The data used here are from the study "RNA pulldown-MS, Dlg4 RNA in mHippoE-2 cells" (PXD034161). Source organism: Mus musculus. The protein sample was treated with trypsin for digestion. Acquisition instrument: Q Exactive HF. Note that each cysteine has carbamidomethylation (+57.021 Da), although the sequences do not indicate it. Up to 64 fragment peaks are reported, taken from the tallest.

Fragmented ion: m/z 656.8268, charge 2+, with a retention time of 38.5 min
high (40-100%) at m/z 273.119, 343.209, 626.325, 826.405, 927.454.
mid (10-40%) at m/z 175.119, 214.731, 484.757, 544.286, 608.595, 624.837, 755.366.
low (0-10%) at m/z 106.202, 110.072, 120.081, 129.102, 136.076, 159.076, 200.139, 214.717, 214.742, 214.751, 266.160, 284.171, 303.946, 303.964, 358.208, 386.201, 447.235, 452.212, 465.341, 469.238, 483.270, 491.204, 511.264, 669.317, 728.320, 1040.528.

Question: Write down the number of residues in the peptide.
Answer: Number of residues: 13.

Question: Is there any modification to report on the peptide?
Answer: Negative.

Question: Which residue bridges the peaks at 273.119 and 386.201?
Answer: Taking the difference yields 113.082, in agreement with leucine or isoleucine (L/I), residue mass 113.084.

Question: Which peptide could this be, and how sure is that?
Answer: TGNLTAEPADPAR [near certain, 99%]

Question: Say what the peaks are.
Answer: b(2) (159.076) | y(1) (175.119) | b(3) (273.119) | y(3) (343.209) | a(4) (358.208) | b(4) (386.201) | internal PADPA (452.212) | b(5)-H2O (469.238) | y(5)-H2O (511.264) | y(6) (626.325) | b(7)-H2O (669.317) | y(7) (755.366) | y(8) (826.405) | y(9) (927.454) | y(10) (1040.528)

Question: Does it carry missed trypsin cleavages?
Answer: No missed sites.

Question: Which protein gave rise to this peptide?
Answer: Codanin-1 (Cdan1, Q8CC12), residues 288 to 300.

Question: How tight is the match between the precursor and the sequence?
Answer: The theoretical value, m/z 656.8282, yields a relative error of -2.2 ppm.

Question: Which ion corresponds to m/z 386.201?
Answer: Peak m/z 386.201 -> b(4): the first 4 residues (TGNL), charge 1+.